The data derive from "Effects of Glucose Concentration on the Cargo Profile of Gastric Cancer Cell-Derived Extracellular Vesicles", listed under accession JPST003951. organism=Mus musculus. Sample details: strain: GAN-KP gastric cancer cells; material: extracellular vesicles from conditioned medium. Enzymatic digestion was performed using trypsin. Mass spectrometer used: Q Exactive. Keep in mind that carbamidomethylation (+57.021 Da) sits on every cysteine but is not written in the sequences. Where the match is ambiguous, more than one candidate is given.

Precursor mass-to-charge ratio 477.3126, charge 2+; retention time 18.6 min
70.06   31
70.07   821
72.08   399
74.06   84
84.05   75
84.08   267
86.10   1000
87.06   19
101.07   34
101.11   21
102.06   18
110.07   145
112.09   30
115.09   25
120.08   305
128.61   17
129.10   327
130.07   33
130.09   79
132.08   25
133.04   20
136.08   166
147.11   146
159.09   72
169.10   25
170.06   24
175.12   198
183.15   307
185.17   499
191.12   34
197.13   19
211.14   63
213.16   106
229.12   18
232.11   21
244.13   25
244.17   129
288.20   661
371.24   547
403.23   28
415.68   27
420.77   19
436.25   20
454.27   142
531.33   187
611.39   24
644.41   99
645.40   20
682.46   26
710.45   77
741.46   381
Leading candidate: IVPIKDIR - 99%
PTMs: none | Monoisotopic mass: 952.6070 Da | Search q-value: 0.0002 | Order not fixed by the main ion series: none
Peak annotations:
m/z 86.10: imm L/I
m/z 70.07: imm P
m/z 288.20: y2
m/z 371.24: y6^2+
m/z 185.17: a2
m/z 72.08: imm V
m/z 741.46: y6
m/z 183.15: internal PI-CO
m/z 84.08: imm K-NH3
m/z 175.12: y1
m/z 531.33: y4
m/z 454.27: internal PIKD
m/z 213.16: b2
m/z 644.41: y5
m/z 211.14: internal PI
m/z 112.09: imm R-NH3
m/z 403.23: y3
m/z 244.13: internal KD
m/z 101.11: imm K
m/z 197.13: internal VP
m/z 420.77: y7^2+
m/z 229.12: internal DI